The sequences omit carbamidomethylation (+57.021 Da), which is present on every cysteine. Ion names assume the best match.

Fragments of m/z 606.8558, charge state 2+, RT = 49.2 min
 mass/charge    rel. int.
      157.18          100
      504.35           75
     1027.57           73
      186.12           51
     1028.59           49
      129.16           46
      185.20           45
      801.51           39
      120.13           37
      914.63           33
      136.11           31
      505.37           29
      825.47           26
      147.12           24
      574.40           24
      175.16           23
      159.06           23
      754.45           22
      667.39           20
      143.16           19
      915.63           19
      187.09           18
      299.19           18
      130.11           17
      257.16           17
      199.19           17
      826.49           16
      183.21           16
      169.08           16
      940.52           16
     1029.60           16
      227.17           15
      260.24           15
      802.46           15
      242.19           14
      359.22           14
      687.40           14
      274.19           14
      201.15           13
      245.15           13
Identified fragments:
157.18 y1-H2O
1027.57 y9
186.12 b2
1028.59 y9 13C
801.51 y7
914.63 y8
574.40 y5
175.16 y1
915.63 y8 13C
299.19 b3
169.08 b2-NH3
802.46 y7 13C
359.22 y3
687.40 y6
Match: GQILNLSQALR
Estimated confidence: confident
Modifications: none | Theoretical neutral mass: 1211.6986 Da | Backbone bonds with an ion: 7 of 10 | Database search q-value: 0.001

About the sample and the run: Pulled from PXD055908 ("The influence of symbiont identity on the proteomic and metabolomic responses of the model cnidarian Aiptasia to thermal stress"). Organism of origin: Exaiptasia diaphana. The sample: material: host tissue fraction (symbionts removed). The protease here was trypsin. Instrument and fragmentation method: Orbitrap Fusion Lumos, HCD. Fragment masses are of low resolution, good to about 0.5 m/z.